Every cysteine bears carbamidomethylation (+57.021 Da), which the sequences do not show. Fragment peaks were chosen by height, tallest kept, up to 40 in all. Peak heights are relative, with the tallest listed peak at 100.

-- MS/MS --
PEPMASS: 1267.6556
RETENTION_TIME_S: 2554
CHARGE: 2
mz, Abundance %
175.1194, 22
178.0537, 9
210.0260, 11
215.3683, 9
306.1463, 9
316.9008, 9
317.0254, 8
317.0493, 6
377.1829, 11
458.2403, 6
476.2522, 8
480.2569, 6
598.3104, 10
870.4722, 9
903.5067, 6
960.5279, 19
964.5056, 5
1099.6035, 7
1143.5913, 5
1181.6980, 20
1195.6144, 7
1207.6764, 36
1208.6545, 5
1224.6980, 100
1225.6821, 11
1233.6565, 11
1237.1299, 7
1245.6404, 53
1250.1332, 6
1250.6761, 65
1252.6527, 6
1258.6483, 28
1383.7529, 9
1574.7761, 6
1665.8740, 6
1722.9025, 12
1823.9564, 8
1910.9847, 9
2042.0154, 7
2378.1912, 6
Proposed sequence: TFGAVMSTGPNAGQVRGPVQVAFSR (prob. 0.90)
Modifications: none | Calculated monoisotopic mass: 2533.2860 Da | Backbone bonds with an ion: 10 of 24 | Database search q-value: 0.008 | Protein: CRISPR-associated protein Csd2 (NITINOP_2581, A0A0S4KSV4) | Residues: 115-139 | Observed mass: 2533.297 Da
Annotated peaks:
  1258.6483 p-H2O^2
  175.1194 y(1)
  960.5279 y(9)
  1722.9025 y(17)-NH3
  377.1829 b(4)
  870.4722 y(17)^2
  1910.9847 y(19)-NH3
  1383.7529 y(13)-NH3
  306.1463 b(3)
  476.2522 b(5)
  1823.9564 y(18)-NH3
  2042.0154 y(20)-NH3
  1099.6035 y(10)-NH3
  480.2569 y(4)
  1574.7761 b(16)
  903.5067 y(8)
  1665.8740 y(16)-NH3
  458.2403 b(5)-H2O
  964.5056 y(19)^2
  1143.5913 y(23)^2

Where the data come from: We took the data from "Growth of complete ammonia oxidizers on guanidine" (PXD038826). Organism(s): Candidatus Nitrospira inopinata. The digesting enzyme was trypsin. Mass spectrometer Q Exactive HF, fragmentation HCD.